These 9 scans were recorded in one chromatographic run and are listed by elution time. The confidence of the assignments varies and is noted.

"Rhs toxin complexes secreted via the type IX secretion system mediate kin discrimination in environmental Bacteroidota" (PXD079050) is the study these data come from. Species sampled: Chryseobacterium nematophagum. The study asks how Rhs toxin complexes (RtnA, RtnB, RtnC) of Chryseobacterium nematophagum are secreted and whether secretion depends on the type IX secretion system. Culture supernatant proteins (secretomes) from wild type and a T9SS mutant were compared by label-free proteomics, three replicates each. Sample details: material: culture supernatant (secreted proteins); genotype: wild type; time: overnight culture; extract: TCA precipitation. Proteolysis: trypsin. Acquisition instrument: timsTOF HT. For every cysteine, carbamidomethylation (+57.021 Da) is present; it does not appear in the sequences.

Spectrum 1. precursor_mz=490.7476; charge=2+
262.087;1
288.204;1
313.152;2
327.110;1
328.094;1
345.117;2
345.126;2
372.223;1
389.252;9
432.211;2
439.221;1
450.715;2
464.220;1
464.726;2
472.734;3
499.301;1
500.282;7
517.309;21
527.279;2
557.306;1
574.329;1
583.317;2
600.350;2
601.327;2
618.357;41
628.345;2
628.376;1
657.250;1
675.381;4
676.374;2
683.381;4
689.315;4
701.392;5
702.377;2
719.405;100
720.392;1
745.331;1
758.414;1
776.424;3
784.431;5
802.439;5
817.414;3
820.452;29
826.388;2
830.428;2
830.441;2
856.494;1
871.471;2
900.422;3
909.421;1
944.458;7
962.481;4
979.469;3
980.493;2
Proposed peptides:
1. CTTTQTIR, 0.99
Assigned peaks: 262.09 [b2]; 288.20 [y2]; 345.13 [b3-H2O]; 372.22 [y3-NH3]; 389.25 [y3]; 432.21 [int. TTTQ]; 499.30 [y4-H2O]; 500.28 [y4-NH3]; 517.31 [y4]; 600.35 [y5-H2O]; 601.33 [y5-NH3]; 618.36 [y5]; 701.39 [y6-H2O]; 702.38 [y6-NH3]; 719.41 [y6]; 802.44 [y7-H2O]; 820.45 [y7]

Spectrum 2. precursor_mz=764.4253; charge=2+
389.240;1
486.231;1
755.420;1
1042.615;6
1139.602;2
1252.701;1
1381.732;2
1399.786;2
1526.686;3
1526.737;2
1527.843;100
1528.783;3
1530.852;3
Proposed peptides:
1. GANDKPKTDIVLEK, 0.90
Assigned peaks: 389.24 [y3]; 486.23 [b5]; 755.42 [precursor-H2O++]; 1042.62 [y9]; 1139.60 [b11]; 1252.70 [b12]; 1381.73 [b13]; 1399.79 [y12]; 1527.84 [precursor]

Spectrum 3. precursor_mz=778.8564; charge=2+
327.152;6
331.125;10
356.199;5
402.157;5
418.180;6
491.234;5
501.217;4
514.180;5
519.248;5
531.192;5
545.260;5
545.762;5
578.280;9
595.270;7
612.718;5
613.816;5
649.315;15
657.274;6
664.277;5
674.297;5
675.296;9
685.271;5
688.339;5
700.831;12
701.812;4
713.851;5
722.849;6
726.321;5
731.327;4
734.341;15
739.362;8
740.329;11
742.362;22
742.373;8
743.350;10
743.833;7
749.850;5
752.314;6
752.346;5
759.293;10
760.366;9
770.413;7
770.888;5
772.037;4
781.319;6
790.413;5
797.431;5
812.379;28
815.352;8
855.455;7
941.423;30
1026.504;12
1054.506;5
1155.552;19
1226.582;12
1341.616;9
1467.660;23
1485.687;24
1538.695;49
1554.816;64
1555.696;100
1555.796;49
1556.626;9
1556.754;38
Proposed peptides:
1. NTDAEGNITETTYK, 0.90
Assigned peaks: 331.13 [b3]; 402.16 [b4]; 514.18 [b5-NH3]; 578.28 [y10++]; 742.36 [y6]; 815.35 [b8]; 1026.50 [y9]; 1155.55 [y10]; 1226.58 [y11]; 1341.62 [y12]

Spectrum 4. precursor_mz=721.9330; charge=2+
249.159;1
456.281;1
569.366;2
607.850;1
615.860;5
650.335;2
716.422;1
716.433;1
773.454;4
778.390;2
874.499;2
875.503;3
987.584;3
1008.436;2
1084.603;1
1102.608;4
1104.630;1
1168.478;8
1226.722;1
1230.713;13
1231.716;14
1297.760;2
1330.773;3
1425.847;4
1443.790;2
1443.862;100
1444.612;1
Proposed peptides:
1. LVKDLTGAGLKEAK, 0.90
Assigned peaks: 456.28 [b4]; 569.37 [b5]; 615.86 [y12++]; 716.43 [y7]; 773.45 [y8]; 874.50 [y9]; 987.58 [y10]; 1084.60 [y11-H2O]; 1102.61 [y11]; 1230.71 [y12]; 1231.72 [y12 13C]

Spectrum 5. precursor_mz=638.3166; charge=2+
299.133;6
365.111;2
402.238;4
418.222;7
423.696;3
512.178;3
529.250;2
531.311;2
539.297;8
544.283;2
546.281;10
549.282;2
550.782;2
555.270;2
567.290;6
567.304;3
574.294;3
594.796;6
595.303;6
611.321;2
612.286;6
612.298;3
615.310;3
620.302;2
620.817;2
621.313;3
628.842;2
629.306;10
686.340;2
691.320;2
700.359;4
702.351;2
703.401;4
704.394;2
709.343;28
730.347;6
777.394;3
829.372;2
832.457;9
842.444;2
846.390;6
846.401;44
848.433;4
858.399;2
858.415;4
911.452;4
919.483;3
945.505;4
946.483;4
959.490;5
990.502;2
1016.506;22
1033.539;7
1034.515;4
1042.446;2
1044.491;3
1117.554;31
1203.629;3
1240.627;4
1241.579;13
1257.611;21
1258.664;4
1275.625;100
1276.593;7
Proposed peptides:
1. SATGLHYQWGR, 0.99
Assigned peaks: 299.13 [b4-H2O]; 418.22 [y3]; 423.70 [y6++]; 529.25 [y4-NH3]; 539.30 [a6]; 546.28 [y4]; 549.28 [b6-H2O]; 567.29 [b6]; 594.80 [y10++]; 595.30 [y10++ 13C]; 629.31 [precursor-H2O++]; 709.34 [y5]; 730.35 [b7]; 829.37 [y6-NH3]; 846.40 [y6]; 858.42 [b8]; 959.49 [y7]; 1016.51 [y8]; 1044.49 [b9]; 1117.55 [y9]; 1275.63 [precursor]

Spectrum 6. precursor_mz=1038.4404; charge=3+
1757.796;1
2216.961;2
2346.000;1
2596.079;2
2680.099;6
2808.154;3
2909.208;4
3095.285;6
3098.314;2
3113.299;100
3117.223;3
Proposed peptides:
1. GFTQSCSENDETCTNSYQQDRVDIMK, 0.60
Assigned peaks: 1757.80 [y14]; 2216.96 [y18]; 2346.00 [y19]; 2680.10 [y22]; 2808.15 [y23]; 2909.21 [y24]; 3113.30 [precursor]

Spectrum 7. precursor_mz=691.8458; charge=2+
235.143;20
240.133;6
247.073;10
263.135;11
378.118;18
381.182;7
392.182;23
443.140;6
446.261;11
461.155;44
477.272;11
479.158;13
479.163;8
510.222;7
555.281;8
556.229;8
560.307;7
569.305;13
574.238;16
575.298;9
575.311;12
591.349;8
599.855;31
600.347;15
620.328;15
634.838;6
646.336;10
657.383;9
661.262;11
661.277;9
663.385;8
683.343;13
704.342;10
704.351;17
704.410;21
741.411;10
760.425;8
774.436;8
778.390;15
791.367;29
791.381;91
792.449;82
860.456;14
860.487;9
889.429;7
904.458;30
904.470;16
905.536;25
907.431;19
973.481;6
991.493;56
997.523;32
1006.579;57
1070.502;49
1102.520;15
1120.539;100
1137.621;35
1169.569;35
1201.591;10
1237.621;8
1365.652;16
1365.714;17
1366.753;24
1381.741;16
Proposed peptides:
1. YVESLSEEDLAK, 0.99
Assigned peaks: 235.14 [a2]; 263.14 [b2]; 392.18 [b3]; 446.26 [y4]; 575.30 [y5]; 704.34 [y6]; 791.38 [y7]; 904.46 [y8]; 973.48 [y9-H2O]; 991.49 [y9]; 1102.52 [y10-H2O]; 1120.54 [y10]; 1201.59 [y11-H2O]
Looks chimeric with: DMMTISSKETLK (2+), giving 247.07 [b2]; 479.16 [b4]; 792.45 [y7]; 1006.58 [y9]; 1137.62 [y10]

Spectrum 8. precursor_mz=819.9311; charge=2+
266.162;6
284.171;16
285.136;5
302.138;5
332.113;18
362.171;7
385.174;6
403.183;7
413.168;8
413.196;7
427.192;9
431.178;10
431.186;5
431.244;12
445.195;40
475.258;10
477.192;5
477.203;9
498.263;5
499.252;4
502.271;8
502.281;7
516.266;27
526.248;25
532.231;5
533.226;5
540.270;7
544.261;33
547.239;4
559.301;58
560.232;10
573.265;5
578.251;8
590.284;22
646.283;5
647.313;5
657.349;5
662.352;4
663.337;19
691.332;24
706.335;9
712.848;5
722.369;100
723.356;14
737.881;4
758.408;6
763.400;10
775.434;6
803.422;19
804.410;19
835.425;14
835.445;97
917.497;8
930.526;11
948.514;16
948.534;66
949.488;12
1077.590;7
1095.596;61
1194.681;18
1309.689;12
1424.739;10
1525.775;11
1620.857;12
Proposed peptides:
1. DPVPANIPYQQVAAR, 0.60
Assigned peaks: 804.41 [b8]; 835.45 [y7]; 949.49 [b9-H2O]
Looks chimeric with: LTNDVFLLYGAFHK (2+), giving 284.17 [y2]; 502.28 [y4]; 559.30 [y5]; 948.53 [y8]; 1095.60 [y9]; 1309.69 [y11]

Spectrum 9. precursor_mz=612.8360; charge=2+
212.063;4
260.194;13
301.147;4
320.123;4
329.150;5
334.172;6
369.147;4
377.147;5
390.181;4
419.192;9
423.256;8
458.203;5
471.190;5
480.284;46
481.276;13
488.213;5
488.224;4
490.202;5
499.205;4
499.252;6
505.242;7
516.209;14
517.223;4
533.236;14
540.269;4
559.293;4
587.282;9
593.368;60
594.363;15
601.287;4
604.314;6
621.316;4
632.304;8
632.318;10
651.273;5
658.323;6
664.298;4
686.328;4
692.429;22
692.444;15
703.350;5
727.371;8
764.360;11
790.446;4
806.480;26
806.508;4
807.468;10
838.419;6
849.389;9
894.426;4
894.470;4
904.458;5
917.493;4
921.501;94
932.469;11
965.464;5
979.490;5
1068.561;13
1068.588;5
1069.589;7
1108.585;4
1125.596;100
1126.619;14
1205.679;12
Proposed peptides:
1. VGFDNVLGYLK, 0.99
Assigned peaks: 260.19 [y2]; 320.12 [int. GFD]; 377.15 [int. FDN]; 419.19 [b4]; 423.26 [y3]; 480.28 [y4]; 505.24 [a5]; 516.21 [b5-NH3]; 533.24 [b5]; 593.37 [y5]; 604.31 [precursor-NH3++]; 632.30 [b6]; 692.43 [y6]; 727.37 [b7-H2O]; 806.48 [y7]; 921.50 [y8]; 965.46 [b9]; 1068.56 [y9]; 1108.59 [y10-NH3]; 1125.60 [y10]